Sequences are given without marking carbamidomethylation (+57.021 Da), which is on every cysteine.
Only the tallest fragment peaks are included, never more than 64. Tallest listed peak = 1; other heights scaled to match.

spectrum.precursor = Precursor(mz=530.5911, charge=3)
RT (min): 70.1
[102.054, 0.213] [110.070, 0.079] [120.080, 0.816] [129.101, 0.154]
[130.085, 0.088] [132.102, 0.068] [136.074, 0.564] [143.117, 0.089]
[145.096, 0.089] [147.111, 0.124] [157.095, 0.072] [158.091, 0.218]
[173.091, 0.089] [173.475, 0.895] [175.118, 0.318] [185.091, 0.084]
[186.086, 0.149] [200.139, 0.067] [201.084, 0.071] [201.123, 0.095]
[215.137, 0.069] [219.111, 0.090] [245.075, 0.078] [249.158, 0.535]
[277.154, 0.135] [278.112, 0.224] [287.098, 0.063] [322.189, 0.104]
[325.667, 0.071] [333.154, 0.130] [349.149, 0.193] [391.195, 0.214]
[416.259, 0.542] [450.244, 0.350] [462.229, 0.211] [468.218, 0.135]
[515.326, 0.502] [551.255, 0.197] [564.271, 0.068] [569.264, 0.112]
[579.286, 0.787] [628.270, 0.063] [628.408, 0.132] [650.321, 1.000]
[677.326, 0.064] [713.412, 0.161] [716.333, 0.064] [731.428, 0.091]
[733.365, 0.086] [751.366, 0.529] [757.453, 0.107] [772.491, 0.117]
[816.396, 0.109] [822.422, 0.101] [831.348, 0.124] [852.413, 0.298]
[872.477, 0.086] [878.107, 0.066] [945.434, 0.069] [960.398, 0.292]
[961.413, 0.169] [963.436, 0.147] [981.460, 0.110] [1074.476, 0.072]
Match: IYNAFETTAEQFR
ID confidence: 0.99
Modifications: none; Calculated monoisotopic mass: 1588.7522 Da; Precursor error: -0.4 ppm; Matched intensity: 59%; Cleavages seen: 11 of 12; Measured neutral mass: 1588.751 Da; Order not fixed by the main ion series: I1-Y2
Annotated peaks: 175.118 (y1) | 322.189 (y2) | 450.244 (y3) | 579.286 (y4) | 650.321 (y5) | 325.667 (y5^2+) | 751.366 (y6) | 852.413 (y7) | 981.460 (y8) | 277.154 (b2) | 391.195 (b3) | 462.229 (b4) | 158.091 (y1-17) | 733.365 (y6-18) | 963.436 (y8-18) | 249.158 (a2) | 145.096 (int(TA-28)) | 173.091 (int(TA)) | 186.086 (int(NA)) | 201.084 (int(AE)) | 219.111 (int(AF)) | 278.112 (int(YN)) | 333.154 (int(NAF)) | 349.149 (int(YNA)) | 102.054 (imm E) | 120.080 (imm F) | 136.074 (imm Y)
Apparently also in the isolation window: HSGSVTFDEIVGIAR (3+, m/z 529.94): 416.259 (y4) | 468.218 (b5) | 515.326 (y5) | 569.264 (b6) | 628.408 (y6) | 716.333 (b7) | 757.453 (y7) | 872.477 (y8) | 960.398 (b9)

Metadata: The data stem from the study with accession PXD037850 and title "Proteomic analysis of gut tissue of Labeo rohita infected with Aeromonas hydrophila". Origin (species): Labeo rohita. SDS lysis, FASP trypsin digestion, C18 tip cleanup; 1 ug peptides on Easy-nLC 1200 with Orbitrap Fusion, 120 min gradient, DDA, label-free quantification. Recorded for this sample: material: intestine tissue; treatment: vehicle (PBS injection); time: 48 hours post infection. Protein cleavage by trypsin. MS2 spectra: HCD, acquired on Orbitrap Fusion.